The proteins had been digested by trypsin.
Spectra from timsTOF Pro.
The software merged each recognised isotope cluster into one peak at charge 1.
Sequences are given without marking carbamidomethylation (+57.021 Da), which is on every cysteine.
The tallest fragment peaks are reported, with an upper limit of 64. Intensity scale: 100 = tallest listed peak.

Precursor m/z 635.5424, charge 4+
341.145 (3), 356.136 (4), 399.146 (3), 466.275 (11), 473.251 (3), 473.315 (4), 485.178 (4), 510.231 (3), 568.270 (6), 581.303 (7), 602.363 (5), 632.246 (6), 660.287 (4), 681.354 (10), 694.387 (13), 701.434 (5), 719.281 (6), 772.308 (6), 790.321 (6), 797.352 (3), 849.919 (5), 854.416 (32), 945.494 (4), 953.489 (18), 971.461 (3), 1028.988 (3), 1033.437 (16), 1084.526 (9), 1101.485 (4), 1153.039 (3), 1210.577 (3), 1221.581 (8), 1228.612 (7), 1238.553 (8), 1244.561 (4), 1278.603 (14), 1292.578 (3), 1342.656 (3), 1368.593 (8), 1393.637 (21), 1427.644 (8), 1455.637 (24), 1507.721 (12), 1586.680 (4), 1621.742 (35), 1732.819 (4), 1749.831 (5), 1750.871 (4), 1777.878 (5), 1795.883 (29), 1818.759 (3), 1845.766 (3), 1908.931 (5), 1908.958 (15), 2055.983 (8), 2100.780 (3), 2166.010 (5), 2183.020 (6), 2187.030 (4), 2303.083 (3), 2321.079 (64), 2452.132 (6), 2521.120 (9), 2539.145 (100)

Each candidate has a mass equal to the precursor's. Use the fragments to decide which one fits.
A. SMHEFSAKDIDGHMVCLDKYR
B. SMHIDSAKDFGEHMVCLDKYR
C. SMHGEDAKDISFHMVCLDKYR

Choice A, SMHEFSAKDIDGHMVCLDKYR. The b and y ions that match come to 23 for A, 14 for B and 14 for C.

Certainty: 99%
What each peak is:
* 2539.145 = precursor
* 2321.079 = y(19)
* 1621.742 = y(13)
* 854.416 = y(6)
* 1455.637 = b(13)
* 1393.637 = y(11)
* 953.489 = y(7)
* 1033.437 = b(9)
* 1278.603 = y(10)
* 694.387 = y(5)
* 466.275 = y(3)
* 1084.526 = y(8)
* 1221.581 = y(9)
* 581.303 = y(4)
* 632.246 = b(5)
* 790.321 = b(7)
* 772.308 = b(7)-H2O
* 2452.132 = y(20)
* 719.281 = b(6)
* 2166.010 = y(18)-H2O
* 1749.831 = y(14)
* 485.178 = b(4)
* 1586.680 = b(14)
* 356.136 = b(3)
* 1101.485 = b(19)^2
* 1732.819 = y(14)-NH3
* 2303.083 = y(19)-H2O
* 1845.766 = b(16)